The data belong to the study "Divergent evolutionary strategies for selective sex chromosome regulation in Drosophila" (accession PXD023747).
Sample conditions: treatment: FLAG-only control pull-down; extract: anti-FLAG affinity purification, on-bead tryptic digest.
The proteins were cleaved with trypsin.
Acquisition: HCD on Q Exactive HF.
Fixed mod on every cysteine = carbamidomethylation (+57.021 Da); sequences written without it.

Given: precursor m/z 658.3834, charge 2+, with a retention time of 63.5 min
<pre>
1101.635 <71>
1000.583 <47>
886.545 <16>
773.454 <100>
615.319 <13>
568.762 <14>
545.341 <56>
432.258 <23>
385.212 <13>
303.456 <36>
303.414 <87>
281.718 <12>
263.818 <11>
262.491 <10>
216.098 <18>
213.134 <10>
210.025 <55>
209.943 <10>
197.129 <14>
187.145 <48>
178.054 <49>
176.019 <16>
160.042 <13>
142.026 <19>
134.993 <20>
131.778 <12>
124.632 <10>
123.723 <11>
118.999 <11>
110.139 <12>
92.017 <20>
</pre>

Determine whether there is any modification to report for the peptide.
None to report.

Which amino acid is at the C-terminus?
Residue: arginine (R).

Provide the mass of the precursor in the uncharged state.
Using (m/z − 1.00728) × 2, the mass is 1314.752 Da.

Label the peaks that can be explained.
y4 at 432.258, y5 +I at 545.341, y7 +DI at 773.454, y8 +L at 886.545, y9 +N at 1000.583, y10 +T at 1101.635, b2-H2O at 197.129, a2 at 187.145, int TN at 216.098

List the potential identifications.
ITTNLDIISGLR
Posterior probability: 0.99

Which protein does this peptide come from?
Exosome complex component 10 homolog (Dvir\GJ23053, B4M173), residues 121 to 132.